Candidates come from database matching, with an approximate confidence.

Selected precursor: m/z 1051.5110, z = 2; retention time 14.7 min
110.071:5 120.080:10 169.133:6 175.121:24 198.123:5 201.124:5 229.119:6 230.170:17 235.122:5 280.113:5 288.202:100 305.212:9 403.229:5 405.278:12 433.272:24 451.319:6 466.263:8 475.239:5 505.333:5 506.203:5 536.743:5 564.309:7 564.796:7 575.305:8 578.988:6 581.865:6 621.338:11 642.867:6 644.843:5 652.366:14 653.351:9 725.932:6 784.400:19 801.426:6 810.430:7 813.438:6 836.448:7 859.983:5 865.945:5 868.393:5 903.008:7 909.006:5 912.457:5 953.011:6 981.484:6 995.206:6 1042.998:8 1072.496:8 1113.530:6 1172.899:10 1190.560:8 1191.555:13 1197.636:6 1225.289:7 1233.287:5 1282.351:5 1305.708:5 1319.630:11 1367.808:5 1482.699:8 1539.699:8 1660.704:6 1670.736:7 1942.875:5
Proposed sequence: (tmtpro)-QMGYQC(cam)FVSFFDLR (very strong)
PTMs: a TMTpro tag on the N-terminus and carbamidomethylation on C6; Molecular formula: C90[13C]7H141N21[15N]2O25S2; Error: -0.5 ppm; Bond coverage: 9 of 13; Protein's organism: Homo sapiens; Precursor neutral mass: 2101.007 Da; Residues whose order the peaks leave open: F7-F11
Peaks accounted for:
288.202  y2
433.272  b1
175.121  y1
784.400  b4
405.278  a1
621.338  b3
120.080  immonium F
305.212  intact tag
1072.496  b6
1190.560  y9
1042.998  precursor-NH3²⁺
564.309  b2
229.119  internal DL
201.124  internal DL-CO
403.229  y3
912.457  b5

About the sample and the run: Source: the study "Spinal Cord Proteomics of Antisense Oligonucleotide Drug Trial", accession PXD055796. The sample was obtained from Homo sapiens. The sample: run type: fraction series; material: spinal cord tissue; extract: high-pH reversed-phase peptide fraction; fraction: 23. Enzyme: trypsin. Setup: Orbitrap Astral, HCD.